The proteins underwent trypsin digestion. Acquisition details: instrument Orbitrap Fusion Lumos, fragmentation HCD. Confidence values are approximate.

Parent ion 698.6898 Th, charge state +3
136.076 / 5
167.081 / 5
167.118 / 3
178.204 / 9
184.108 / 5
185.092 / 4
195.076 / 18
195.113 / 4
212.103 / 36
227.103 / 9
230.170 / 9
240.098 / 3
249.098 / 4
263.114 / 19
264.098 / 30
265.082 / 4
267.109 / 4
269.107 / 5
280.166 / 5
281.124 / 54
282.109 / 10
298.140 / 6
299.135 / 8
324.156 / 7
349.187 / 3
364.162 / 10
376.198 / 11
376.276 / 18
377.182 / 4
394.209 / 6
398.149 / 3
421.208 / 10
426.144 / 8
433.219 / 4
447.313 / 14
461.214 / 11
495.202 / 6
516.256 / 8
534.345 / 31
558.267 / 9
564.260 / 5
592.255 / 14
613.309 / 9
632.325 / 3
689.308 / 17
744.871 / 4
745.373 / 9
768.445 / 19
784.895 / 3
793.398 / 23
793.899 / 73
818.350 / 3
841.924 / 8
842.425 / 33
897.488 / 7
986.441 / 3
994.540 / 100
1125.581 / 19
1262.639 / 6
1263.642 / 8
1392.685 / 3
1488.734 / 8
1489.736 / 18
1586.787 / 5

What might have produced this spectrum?
NPSLPPPEHMPEAYSAK[TMT6plex]
Confidence: very high, 99%

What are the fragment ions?
376.276: y(1); 447.313: y(2); 534.345: y(3); 768.445: y(5); 897.488: y(6); 994.540: y(7); 1125.581: y(8); 1262.639: y(9); 1488.734: y(11); 744.871: y(11)^2; 793.398: y(12)^2; 841.924: y(13)^2; 212.103: b(2); 299.135: b(3); 195.076: b(2)-NH3; 281.124: b(3)-H2O; 282.109: b(3)-NH3; 394.209: b(4)-H2O; 184.108: a(2); 167.081: internal-PS-H2O; 167.118: internal-PP-CO; 185.092: internal-PS; 195.113: internal-PP; 227.103: internal-PE; 249.098: internal-EH-H2O; 267.109: internal-EH; 269.107: internal-HM; 298.140: internal-PEA; 324.156: internal-PPE; 364.162: internal-PEH; 398.149: internal-EHM; 421.208: internal-PPPE; 461.214: internal-PPEH; 495.202: internal-PEHM; 558.267: internal-PPPEH; 592.255: internal-PPEHM; 689.308: internal-PPPEHM; 136.076: immonium Y; 230.170: intact tag; 1263.642: y(9)+i

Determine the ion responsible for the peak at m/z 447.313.
mz=447.313; ion=y(2); description=the last 2 residues (AK), charge 1+

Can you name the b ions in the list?
b2 and b3.

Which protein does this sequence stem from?
Dihydropyrimidine dehydrogenase [NADP(+)] (Dpyd, Q8CHR6), residues 173 to 189.